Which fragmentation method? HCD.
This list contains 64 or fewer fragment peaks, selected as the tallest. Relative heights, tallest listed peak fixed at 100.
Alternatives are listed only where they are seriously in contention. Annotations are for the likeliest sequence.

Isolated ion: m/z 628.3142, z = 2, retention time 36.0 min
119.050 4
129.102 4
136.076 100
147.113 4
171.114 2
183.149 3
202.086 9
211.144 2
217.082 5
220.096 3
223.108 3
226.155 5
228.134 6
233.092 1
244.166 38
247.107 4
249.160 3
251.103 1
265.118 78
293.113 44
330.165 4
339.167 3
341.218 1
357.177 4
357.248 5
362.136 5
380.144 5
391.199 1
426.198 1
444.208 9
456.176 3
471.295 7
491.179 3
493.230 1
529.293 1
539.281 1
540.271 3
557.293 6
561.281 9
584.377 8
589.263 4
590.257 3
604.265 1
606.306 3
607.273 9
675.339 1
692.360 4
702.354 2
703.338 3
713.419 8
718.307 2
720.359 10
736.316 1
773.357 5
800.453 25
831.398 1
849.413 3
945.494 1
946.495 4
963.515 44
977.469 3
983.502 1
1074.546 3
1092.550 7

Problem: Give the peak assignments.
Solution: 147.113: y1 +K; 244.166: y2 +P; 357.248: y3 +I; 471.295: y4 +N; 584.377: y5 +I; 713.419: y6 +E; 800.453: y7 +S; 963.515: y8 +Y; 1092.550: y9 +E; 293.113: b2 +YE; 456.176: b3 +Y; 129.102: y1-H2O; 226.155: y2-H2O; 946.495: y8-NH3; 1074.546: y9-H2O; 265.118: a2; 183.149: int. IP-CO; 211.144: int. IP; 217.082: int. SE; 223.108: int. YS-CO; 228.134: int. IN; 233.092: int. YS-H2O; 251.103: int. YS; 330.165: int. SEI; 339.167: int. EIN-H2O; 341.218: int. INI; 357.177: int. EIN; 362.136: int. EYS-H2O; 380.144: int. EYS; 444.208: int. SEIN; 493.230: int. YSEI; 136.076: immonium Y

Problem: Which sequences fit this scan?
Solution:
#1 YEYSEINIPK, almost certain, 99%

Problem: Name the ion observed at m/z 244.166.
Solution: m/z 244.166, ion y2, the last 2 residues (PK), charge 1+.

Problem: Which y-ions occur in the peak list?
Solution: y1, y2, y3, y4, y5, y6, y7, y8 and y9.

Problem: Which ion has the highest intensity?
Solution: m/z 136.076, ion immonium Y, the immonium ion of tyrosine.